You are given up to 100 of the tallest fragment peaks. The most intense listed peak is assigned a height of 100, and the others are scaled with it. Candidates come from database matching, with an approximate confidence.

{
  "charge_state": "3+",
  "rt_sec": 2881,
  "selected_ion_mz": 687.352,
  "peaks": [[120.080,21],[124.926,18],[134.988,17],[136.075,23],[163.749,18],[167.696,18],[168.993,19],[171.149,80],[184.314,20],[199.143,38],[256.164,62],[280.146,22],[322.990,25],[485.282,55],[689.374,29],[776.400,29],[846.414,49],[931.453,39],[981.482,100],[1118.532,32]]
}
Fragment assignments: 981.48 = y9, 171.15 = a2, 256.16 = b3, 846.41 = y17^2, 931.45 = y19^2, 199.14 = b2, 1118.53 = y10, 136.08 = Imm-Y
Best match: VVGIGGTAGMVHPSTGYMVAR
Estimated confidence: 0.90
Mods: none; Chemical formula: C89H146N26O26S2; Monoisotopic mass: 2059.0343 Da; Share of listed intensity explained: 59%; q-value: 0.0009; Observed mass: 2059.034 Da; Residues whose order the peaks leave open: G5-V11, P13-R21

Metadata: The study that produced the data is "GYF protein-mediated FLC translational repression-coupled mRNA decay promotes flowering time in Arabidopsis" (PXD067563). organism=Arabidopsis thaliana. Conditions of this sample: material: seedlings; time: 1 week old; genotype: gyf-1 complemented with pGYF1-GYF1-GFP; treatment: GFP-Trap pull-down; extract: GFP-Trap immunoprecipitate, on-bead digest. Digestion of the proteins employed trypsin. Instrument: Orbitrap Eclipse; fragmentation: HCD.